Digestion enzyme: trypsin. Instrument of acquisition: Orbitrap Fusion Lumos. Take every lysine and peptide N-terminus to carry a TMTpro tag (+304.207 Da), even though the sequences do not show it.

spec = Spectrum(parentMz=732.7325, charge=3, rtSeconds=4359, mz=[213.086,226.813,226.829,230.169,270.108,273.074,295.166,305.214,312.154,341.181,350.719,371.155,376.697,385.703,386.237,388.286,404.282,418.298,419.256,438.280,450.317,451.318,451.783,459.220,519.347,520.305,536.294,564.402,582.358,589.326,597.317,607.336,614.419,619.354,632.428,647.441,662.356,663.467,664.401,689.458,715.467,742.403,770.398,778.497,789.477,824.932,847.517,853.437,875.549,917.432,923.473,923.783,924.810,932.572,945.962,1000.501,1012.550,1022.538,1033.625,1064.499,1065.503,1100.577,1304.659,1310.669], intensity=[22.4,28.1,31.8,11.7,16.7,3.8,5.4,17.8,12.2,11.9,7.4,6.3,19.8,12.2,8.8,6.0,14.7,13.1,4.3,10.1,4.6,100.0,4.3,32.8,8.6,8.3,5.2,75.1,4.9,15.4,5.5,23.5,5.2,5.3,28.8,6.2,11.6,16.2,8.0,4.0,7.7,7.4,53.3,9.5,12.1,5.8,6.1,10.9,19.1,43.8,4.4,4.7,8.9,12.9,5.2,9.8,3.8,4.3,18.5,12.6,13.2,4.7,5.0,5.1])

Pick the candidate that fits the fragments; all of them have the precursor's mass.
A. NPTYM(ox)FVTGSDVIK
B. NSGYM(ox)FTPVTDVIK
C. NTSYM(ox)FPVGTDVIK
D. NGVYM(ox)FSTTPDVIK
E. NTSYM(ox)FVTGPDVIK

Choice E (NTSYM(ox)FVTGPDVIK). The counts of b and y ions that match are 5 for A, 5 for B, 10 for C, 7 for D and 14 for E.

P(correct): 99%
Labelled peaks:
internal-PD 213.09
internal-GPD 270.11
whole tag 305.21
internal-PDV 312.15
internal-TGPD 371.16
b1 419.26
y5++ 438.28
y1 451.32
b2 520.31
y2 564.40
b3-H2O 589.33
b3 607.34
y3 663.47
a4 742.40
b4 770.40
y4 778.50
b5-CH4SO 853.44
y5 875.55
b5 917.43
y6 932.57
b6-CH4SO 1000.50
y7 1033.63
b6 1064.50
b6 isotope 1065.50